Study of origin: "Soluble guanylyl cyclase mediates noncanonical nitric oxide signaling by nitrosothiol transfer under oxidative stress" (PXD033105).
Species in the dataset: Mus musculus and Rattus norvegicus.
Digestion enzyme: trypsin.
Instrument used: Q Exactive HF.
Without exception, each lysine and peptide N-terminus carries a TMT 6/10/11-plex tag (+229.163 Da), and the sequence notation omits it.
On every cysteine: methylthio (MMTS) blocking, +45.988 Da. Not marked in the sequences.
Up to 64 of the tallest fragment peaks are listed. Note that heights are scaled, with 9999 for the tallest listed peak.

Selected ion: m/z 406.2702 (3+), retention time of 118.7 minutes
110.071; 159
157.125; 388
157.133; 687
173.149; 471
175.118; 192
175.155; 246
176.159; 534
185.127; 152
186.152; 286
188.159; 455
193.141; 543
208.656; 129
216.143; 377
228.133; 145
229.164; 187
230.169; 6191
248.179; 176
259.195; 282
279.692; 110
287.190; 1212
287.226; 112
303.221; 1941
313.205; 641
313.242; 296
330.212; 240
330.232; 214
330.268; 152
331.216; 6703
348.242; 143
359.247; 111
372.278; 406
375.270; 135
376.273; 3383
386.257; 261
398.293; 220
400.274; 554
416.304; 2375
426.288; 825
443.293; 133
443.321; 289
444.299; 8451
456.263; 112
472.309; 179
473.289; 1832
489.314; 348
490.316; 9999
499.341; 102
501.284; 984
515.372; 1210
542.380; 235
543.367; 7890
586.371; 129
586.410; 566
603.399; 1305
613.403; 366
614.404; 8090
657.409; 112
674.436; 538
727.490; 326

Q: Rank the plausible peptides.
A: TIVAINK
Reliability: secure
Runners-up: -

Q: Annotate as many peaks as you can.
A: 376.273 y(1)+, 490.316 y(2)+, 603.399 y(3)+, 674.436 y(4)+, 331.216 b(1)+, 444.299 b(2)+, 543.367 b(3)+, 614.404 b(4)+, 727.490 b(5)+, 359.247 y(1)-NH3+, 473.289 y(2)-NH3+, 586.371 y(3)-NH3+, 657.409 y(4)-NH3+, 426.288 b(2)-H2O+, 303.221 a(1)+, 416.304 a(2)+, 515.372 a(3)+, 586.410 a(4)+, 157.133 AI-CO internal, 185.127 AI internal, 228.133 IN internal, 230.169 cleaved tag

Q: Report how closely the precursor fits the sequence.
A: Against the calculated m/z of 406.2725, the error is -5.6 ppm.

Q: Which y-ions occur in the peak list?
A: y1, y2, y3 and y4.